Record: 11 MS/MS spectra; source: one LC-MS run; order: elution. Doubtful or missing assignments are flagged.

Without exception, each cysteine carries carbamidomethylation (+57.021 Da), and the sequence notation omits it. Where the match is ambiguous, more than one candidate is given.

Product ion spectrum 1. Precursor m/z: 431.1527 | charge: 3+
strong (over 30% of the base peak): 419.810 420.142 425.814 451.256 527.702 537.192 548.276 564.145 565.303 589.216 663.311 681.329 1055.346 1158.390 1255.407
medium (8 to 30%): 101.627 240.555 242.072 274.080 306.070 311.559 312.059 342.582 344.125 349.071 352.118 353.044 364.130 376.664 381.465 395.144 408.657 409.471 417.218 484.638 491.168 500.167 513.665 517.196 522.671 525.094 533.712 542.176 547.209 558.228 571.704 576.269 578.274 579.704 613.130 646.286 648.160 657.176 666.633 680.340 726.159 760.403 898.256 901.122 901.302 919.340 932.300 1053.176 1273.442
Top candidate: DSGNANDNYIR, carrying an iron(III) ion in place of three protons (+52.911 Da) at an undetermined site (low)
Measured neutral mass: 1290.436 Da
Assignments:
| m/z | ion |
|---|---|
| 542.18 | b6-NH3 |
| 548.28 | y4-NH3 |
| 565.30 | y4 |
| 579.70 | y10-H2O++ |
| 901.30 | y7-NH3 |

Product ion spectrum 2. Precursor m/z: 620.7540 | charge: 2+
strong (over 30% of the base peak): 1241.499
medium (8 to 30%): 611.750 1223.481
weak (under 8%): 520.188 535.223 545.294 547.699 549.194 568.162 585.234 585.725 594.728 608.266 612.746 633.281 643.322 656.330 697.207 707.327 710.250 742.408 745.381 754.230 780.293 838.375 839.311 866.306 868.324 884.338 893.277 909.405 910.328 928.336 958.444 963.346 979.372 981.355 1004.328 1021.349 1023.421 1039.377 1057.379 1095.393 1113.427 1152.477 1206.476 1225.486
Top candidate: ALEEAEGLNNK + an iron(III) ion in place of three protons (+52.911 Da) (site open) (low)
Measured neutral mass: 1239.493 Da
Assignments:
| m/z | ion |
|---|---|
| 520.19 | y9-NH3++ |
| 545.29 | y5 |
| 585.23 | y10++ |
| 611.75 | parent-H2O++ |
| 656.33 | y6-H2O |
| 745.38 | y7 |
| 866.31 | b8 |

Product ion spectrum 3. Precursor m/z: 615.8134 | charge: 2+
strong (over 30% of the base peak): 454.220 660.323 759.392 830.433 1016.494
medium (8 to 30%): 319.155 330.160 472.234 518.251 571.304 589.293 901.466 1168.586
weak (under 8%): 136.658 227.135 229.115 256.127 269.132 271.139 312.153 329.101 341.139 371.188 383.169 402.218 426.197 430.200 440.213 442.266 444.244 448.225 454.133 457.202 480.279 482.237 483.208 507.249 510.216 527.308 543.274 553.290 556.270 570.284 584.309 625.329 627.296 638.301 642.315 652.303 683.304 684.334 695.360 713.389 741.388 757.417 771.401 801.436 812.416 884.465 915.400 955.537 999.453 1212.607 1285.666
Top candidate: TLDAAVAAAQN[Deamidated]GK (fairly high)
Modifications: deamidation on N11 | Calculated monoisotopic mass: 1229.6252 Da | Matched intensity: 75% | Cleavages seen: 8 of 12 | Measured neutral mass: 1229.612 Da | Order not shown by the fragments: T1-L2, A9-Q10, N11-K13
Assignments:
| m/z | ion |
|---|---|
| 229.12 | internal LD |
| 271.14 | internal AAQ |
| 312.15 | b3-H2O |
| 319.16 | y3 |
| 330.16 | b3 |
| 371.19 | internal LDAA |
| 444.24 | a5 |
| 454.22 | b5-H2O |
| 472.23 | b5 |
| 518.25 | y5 |
| 553.29 | b6-H2O |
| 571.30 | b6 |
| 589.29 | y6 |
| 660.32 | y7 |
| 695.36 | b8-H2O |
| 713.39 | b8 |
| 759.39 | y8 |
| 830.43 | y9 |
| 901.47 | y10 |
| 999.45 | y11-NH3 |
| 1016.49 | y11 |

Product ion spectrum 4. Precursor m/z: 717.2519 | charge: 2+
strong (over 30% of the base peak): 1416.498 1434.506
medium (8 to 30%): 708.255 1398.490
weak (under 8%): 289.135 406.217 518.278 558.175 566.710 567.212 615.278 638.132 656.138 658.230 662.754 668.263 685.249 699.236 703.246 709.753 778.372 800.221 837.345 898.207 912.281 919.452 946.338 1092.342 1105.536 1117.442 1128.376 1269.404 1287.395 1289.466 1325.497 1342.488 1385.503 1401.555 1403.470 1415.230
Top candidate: EGDSVDSGDLVCK and an iron(III) ion in place of three protons (+52.911 Da), position not fixed by the fragments (low)
Measured neutral mass: 1432.489 Da
Assignments:
| m/z | ion |
|---|---|
| 289.14 | y2-H2O |
| 406.22 | y3 |
| 638.13 | b6-H2O |
| 656.14 | b6 |
| 708.26 | parent-H2O++ |
| 778.37 | y7 |
| 1269.40 | b12-H2O |
| 1287.40 | b12 |

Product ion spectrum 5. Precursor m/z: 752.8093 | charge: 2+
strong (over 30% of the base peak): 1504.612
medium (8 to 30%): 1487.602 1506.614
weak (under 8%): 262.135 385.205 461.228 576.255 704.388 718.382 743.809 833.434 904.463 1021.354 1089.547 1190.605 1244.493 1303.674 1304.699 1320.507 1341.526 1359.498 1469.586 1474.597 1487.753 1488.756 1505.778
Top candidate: AIAEVYAASDAQDK with an iron(III) ion in place of three protons (+52.911 Da) (unlocalised) (low)
Measured neutral mass: 1503.604 Da
Assignments:
| m/z | ion |
|---|---|
| 262.14 | y2 |
| 385.21 | b4 |
| 461.23 | y4 |
| 718.38 | b7 |
| 743.81 | parent-H2O++ |
| 1021.35 | y9 |
| 1320.51 | y12 |
| 1504.61 | parent |

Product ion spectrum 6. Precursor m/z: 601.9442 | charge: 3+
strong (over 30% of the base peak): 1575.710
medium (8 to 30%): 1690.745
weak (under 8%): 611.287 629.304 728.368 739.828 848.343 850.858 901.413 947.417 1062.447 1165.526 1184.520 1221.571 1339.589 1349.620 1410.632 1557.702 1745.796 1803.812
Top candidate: IDPEQPSHGDVPGTHAF (fairly high)
Modifications: none | Calculated monoisotopic mass: 1802.8224 Da | Matched intensity: 84% | Cleavages seen: 7 of 16 | Measured neutral mass: 1802.811 Da | Order not shown by the fragments: P6-D10, P12-F17
Assignments:
| m/z | ion |
|---|---|
| 611.29 | y12++ |
| 629.30 | y6 |
| 728.37 | y7 |
| 739.83 | y14++ |
| 1221.57 | y12 |
| 1349.62 | y13 |
| 1557.70 | y15-H2O |
| 1575.71 | y15 |
| 1690.75 | y16 |

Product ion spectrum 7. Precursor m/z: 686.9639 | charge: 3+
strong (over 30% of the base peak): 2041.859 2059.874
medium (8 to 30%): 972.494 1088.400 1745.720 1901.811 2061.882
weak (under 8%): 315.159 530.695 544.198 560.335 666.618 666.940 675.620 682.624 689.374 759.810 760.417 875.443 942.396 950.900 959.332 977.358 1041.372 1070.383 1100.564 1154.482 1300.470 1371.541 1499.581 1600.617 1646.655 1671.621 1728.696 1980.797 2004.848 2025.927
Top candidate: GTGVVEFESQPDAETAIQK, carrying an iron(III) ion in place of three protons (+52.911 Da) at an undetermined site (fairly high)
Measured neutral mass: 2057.870 Da
Assignments:
| m/z | ion |
|---|---|
| 315.16 | b4 |
| 560.34 | y5 |
| 689.37 | y6 |
| 760.42 | y7 |
| 875.44 | y8 |
| 942.40 | y17-NH3++ |
| 950.90 | y17++ |
| 959.33 | b9 |
| 972.49 | y9 |
| 1070.38 | b10-NH3 |
| 1100.56 | y10 |
| 1600.62 | b15 |
| 1671.62 | b16 |

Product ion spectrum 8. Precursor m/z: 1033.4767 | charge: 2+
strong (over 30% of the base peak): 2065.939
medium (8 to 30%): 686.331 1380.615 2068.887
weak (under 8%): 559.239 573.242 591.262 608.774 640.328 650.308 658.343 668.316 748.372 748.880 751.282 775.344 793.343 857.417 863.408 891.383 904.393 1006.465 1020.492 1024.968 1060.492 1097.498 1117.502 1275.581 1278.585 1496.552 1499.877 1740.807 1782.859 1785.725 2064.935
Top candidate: GAVDETLPNYGGVYAGN[Ammonia-loss]GSNK (very low); else GAVDETLPNYGGVYAGNGSN[Ammonia-loss]K (very low)
Measured neutral mass: 2064.939 Da
Assignments for the first candidate:
| m/z | ion |
|---|---|
| 559.24 | y6 |
| 573.24 | b6 |
| 668.32 | b7-H2O |
| 686.33 | b7 |
| 775.34 | y8-H2O |
| 793.34 | y8 |
| 1006.47 | y11 |
| 1024.97 | parent-NH3++ |
| 1060.49 | b10 |
| 1117.50 | b11 |
| 1380.62 | y14 |
| 2065.94 | parent |

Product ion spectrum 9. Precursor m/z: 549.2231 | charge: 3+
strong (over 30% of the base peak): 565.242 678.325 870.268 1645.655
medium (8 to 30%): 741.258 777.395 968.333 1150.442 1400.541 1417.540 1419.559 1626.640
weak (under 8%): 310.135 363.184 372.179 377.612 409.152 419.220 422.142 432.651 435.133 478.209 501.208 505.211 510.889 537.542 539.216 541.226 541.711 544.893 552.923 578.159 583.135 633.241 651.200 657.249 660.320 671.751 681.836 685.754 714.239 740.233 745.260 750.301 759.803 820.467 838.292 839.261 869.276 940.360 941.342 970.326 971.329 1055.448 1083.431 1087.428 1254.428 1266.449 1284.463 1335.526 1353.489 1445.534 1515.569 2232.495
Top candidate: DLSHAYEVLSDSEK and an iron(III) ion in place of three protons (+52.911 Da), position not fixed by the fragments (fairly high)
Measured neutral mass: 1644.647 Da
Assignments:
| m/z | ion |
|---|---|
| 363.18 | y3 |
| 435.13 | b7++ |
| 478.21 | y4 |
| 565.24 | y5 |
| 633.24 | b11-H2O++ |
| 657.25 | y11-NH3++ |
| 660.32 | y6-H2O |
| 678.33 | y6 |
| 685.75 | b12++ |
| 741.26 | b13-H2O++ |
| 777.40 | y7 |
| 941.34 | y8-H2O |
| 968.33 | b8 |
| 1150.44 | b10-H2O |
| 1417.54 | y12 |
| 1645.66 | parent |

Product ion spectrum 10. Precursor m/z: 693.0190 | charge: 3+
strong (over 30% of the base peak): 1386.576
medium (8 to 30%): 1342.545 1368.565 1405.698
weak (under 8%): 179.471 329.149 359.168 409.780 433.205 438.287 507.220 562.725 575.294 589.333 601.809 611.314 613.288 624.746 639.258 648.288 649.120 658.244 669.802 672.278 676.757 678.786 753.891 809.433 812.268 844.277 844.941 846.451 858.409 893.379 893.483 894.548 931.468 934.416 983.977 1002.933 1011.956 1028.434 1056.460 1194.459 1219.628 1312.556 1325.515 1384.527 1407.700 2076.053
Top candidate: TDTAALVWPETPAEHPLTK (low)
Measured neutral mass: 2076.035 Da
Assignments:
| m/z | ion |
|---|---|
| 601.81 | y11-NH3++ |
| 809.43 | y14++ |
| 844.94 | y15++ |
| 1219.63 | y11 |
| 1405.70 | y12 |

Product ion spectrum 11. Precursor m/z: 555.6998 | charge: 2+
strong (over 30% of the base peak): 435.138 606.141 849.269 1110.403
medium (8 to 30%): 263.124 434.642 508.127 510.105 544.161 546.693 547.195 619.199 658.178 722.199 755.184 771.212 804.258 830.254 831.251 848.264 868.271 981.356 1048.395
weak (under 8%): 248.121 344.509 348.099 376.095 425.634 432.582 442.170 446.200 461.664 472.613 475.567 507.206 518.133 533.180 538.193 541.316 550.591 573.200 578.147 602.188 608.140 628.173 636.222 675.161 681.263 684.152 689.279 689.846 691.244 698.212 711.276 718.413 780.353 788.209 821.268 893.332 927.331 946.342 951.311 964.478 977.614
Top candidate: EIPPEDNPF, carrying an iron(III) ion in place of three protons (+52.911 Da) at an undetermined site (fairly high)
Measured neutral mass: 1109.385 Da
Assignments:
| m/z | ion |
|---|---|
| 546.69 | parent-H2O++ |
| 547.20 | parent-NH3++ |
| 606.14 | internal PPE[Cation:Fe]DN |
| 619.20 | b5 |
| 771.21 | y6 |
| 830.25 | b7-H2O |
| 831.25 | b7-NH3 |
| 848.26 | b7 |
| 868.27 | y7 |
| 981.36 | y8 |
| 1110.40 | parent |

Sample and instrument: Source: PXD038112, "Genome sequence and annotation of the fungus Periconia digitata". The specimen is from Periconia digitata. Protease: trypsin. What were the spectra measured on? timsTOF Pro.